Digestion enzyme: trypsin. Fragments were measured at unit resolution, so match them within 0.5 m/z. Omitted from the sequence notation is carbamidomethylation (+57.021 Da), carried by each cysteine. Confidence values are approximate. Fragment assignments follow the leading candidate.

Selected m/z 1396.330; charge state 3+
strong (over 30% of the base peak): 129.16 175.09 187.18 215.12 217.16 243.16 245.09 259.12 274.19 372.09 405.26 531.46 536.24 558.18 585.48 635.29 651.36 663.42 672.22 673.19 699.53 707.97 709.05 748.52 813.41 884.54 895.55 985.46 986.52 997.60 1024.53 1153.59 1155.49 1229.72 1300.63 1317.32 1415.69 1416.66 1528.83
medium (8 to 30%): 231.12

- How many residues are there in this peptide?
  Its length is 37 residues.

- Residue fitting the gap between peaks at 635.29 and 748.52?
  They sit 113.23 apart, and that matches leucine or isoleucine (L/I) (residue mass 113.08).

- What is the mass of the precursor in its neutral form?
  M = (m/z − 1.00728) × 3 = 4185.968 Da.

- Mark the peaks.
  175.09: y1
274.19: y2
405.26: y3
536.24: y4
635.29: y5
748.52: y6
895.55: y7
1024.53: y8
1153.59: y9
1300.63: y10
1415.69: y11
1528.83: y12
245.09: b2
986.52: b9
707.97: b13++
217.16: a2
1416.66: y11 isotope

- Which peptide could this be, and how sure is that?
  MLGQTPTKEELDAIIEEVDEDGSGTIDFEEFLVMMVR (prob. 99%)

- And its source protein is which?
  Troponin C, skeletal muscle (Tnnc2, P20801), residues 46 to 82.

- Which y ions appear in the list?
  y1, y2, y3, y4, y5, y6, y7, y8, y9, y10, y11 and y12.